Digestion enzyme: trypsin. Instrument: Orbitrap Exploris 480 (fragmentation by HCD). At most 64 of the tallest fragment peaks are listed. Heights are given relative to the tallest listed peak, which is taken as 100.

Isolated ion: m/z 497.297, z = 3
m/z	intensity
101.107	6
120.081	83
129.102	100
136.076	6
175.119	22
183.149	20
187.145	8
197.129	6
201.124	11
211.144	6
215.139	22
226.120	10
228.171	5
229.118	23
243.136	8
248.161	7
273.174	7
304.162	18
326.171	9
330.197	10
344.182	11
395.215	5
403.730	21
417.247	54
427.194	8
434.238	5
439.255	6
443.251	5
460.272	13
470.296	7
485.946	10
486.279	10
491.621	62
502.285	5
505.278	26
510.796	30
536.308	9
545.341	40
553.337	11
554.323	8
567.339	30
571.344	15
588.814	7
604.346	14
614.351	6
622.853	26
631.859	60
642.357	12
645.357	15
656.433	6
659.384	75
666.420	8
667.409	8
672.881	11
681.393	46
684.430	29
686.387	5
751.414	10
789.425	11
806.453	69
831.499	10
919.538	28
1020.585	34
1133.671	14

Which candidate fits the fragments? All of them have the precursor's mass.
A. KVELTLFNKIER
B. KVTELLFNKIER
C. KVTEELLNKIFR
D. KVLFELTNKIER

Candidate A: KVELTLFNKIER.

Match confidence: very strong
Annotation: 101.107 (a1), 120.081 (Imm-F), 175.119 (y1), 187.145 (int. LT-CO), 197.129 (int. LT-H2O), 201.124 (int. VE-CO), 211.144 (b2-NH3), 215.139 (int. LT), 228.171 (b2), 229.118 (int. VE), 243.136 (int. EL), 273.174 (y4^2+), 304.162 (y2), 326.171 (int. ELT-H2O), 330.197 (y5^2+), 344.182 (int. ELT), 395.215 (y6-NH3^2+), 403.730 (y6^2+), 417.247 (y3), 443.251 (int. VELT), 460.272 (y7^2+), 470.296 (b4), 491.621 (precursor-NH3^3+), 502.285 (y8-NH3^2+), 510.796 (y8^2+), 545.341 (y4), 553.337 (b5-H2O), 554.323 (b5-NH3), 567.339 (y9^2+), 571.344 (b5), 622.853 (y10-H2O^2+), 631.859 (y10^2+), 642.357 (y5-NH3), 656.433 (a6), 659.384 (y5), 666.420 (b6-H2O), 667.409 (b6-NH3), 672.881 (y11-NH3^2+), 681.393 (y11^2+), 684.430 (b6), 789.425 (y6-NH3), 806.453 (y6), 831.499 (b7), 919.538 (y7), 1020.585 (y8), 1133.671 (y9)
Likely also present: ENFVAWTK [z=2] - 248.161 (y2), 434.238 (y3), 505.278 (y4), 604.346 (y5), 751.414 (y6)